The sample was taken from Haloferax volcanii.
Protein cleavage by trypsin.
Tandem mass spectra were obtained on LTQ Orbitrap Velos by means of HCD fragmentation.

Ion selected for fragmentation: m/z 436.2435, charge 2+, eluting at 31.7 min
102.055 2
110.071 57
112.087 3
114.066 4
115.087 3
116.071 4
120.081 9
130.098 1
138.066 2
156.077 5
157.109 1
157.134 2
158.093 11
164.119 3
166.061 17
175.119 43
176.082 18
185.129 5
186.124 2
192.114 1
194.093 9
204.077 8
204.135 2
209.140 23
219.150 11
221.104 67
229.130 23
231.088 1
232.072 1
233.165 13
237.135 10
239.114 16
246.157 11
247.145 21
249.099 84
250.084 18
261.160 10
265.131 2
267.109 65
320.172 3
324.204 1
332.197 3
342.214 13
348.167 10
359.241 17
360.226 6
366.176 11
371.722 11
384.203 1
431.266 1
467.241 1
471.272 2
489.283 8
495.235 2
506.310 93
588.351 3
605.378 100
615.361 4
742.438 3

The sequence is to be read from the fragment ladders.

Precursor at m/z 436.2435 and 2+, hence neutral mass 870.472 Da.

From a start of water plus a proton (19.018), the y ions read from the C-terminal end:
y1 175.119: +156.101 = R
y2 246.157: +71.038 = A
y3 359.241: +113.084 = L/I
y4 506.310: +147.069 = F
y5 605.378: +99.068 = V
y6 742.438: +137.060 = H
Delta mass, final y ion to intact peptide (MH+): 129.04 = E

b fragments, read from the N-terminus, starting with one proton (1.007):
b2 267.109: +266.102 = a gap (could be E + H, in either order)
b3 366.176: +99.067 = V

It matches EHVFLAR, which is 870.471 Da by calculation. Note that the steps do not separate L from I.

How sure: secure
Annotated peaks: y5 (605.38), y4 (506.31), b2-H2O (249.10), b2 (267.11), immonium H (110.07), y1 (175.12), y2-NH3 (229.13), int. HV-CO (209.14), int. VF (247.15), y3 (359.24), a2 (239.11), y3-NH3 (342.21), int. FL-CO (233.17), b3 (366.18), y2 (246.16), y1-NH3 (158.09), int. VF-CO (219.15), y6^2 (371.72), int. FL (261.16), b3-H2O (348.17), int. HV (237.14), immonium F (120.08), y4-NH3 (489.28), int. VFL (360.23), int. LA (185.13), int. FLA (332.20), y5-NH3 (588.35), immonium R-NH3 (112.09), y6 (742.44), a1 (102.06), int. LA-CO (157.13), b4-H2O (495.24), y1-H2O (157.11), int. VFLA (431.27), int. HVF (384.20)